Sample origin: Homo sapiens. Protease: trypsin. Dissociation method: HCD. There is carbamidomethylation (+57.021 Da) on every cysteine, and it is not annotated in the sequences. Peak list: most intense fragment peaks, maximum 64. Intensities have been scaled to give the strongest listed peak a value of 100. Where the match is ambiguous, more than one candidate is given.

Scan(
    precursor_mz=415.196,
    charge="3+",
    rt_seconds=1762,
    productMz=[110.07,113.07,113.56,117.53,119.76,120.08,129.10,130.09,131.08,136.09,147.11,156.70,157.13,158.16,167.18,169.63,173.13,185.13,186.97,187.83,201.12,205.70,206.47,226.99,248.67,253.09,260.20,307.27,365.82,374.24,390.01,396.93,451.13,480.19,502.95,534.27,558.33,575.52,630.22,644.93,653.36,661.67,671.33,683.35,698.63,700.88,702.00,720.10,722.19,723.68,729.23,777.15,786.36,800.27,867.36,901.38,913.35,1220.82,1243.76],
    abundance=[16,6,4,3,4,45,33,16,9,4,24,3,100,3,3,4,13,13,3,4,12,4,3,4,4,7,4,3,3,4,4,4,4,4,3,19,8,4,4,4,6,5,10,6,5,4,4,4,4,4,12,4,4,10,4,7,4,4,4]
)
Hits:
  ALASDDHCNLK	very strong, 99%
Mods: only the fixed ones
Formula: C50H82N16O19S
Monoisotopic mass: 1242.5663 Da
Protein match: Myomesin-1 (MYOM1, P52179)
Taxon: Homo sapiens
Precursor neutral mass: 1242.566 Da
Order taken from the database: A1-L2, A3-S4
Explained peaks:
157.13	a2
129.10	y1-18
147.11	y1
534.27	y4
110.07	Imm-H
130.09	y1-17
185.13	b2
671.33	y5
901.38	y7
253.09	DH internal
786.36	y6
260.20	y2
374.24	y3